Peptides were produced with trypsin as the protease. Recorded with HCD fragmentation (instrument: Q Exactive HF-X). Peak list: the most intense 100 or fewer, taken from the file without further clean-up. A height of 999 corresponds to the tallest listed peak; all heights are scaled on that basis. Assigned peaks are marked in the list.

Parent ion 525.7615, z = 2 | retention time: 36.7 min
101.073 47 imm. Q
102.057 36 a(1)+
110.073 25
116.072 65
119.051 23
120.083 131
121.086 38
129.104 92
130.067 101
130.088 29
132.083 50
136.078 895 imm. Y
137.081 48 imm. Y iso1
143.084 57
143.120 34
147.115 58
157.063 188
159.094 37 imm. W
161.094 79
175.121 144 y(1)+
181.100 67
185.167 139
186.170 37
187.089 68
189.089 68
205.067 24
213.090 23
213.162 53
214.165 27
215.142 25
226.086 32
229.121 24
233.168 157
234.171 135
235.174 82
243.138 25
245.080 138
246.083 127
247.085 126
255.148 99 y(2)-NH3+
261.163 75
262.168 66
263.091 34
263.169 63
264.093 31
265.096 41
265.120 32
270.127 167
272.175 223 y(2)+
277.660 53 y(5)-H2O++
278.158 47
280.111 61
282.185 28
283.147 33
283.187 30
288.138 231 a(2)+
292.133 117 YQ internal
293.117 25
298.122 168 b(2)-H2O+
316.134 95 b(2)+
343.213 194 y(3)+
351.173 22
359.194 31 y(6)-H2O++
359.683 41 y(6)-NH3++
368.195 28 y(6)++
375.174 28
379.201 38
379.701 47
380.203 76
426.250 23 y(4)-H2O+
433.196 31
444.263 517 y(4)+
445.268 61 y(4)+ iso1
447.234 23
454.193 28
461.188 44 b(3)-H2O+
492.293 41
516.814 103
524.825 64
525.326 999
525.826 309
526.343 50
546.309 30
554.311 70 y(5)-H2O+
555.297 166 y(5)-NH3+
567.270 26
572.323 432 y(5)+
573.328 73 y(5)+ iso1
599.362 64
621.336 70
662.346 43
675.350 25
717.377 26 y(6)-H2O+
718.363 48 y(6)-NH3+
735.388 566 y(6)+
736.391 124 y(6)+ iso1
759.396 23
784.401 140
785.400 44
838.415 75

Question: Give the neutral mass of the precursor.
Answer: Take the m/z, subtract 1.00728, multiply what remains by 2, and you get 1049.508 Da.

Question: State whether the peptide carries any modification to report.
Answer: No reportable modification.

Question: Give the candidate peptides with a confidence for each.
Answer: EWYQTAPR (very high)

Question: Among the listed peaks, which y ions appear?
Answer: y1, y2, y3, y4, y5 and y6.

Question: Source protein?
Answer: Alpha/beta hydrolase (CKN69_12070, A0A5F0MCP8, Carnobacterium divergens), residues 55 to 62.

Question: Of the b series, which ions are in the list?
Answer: b2.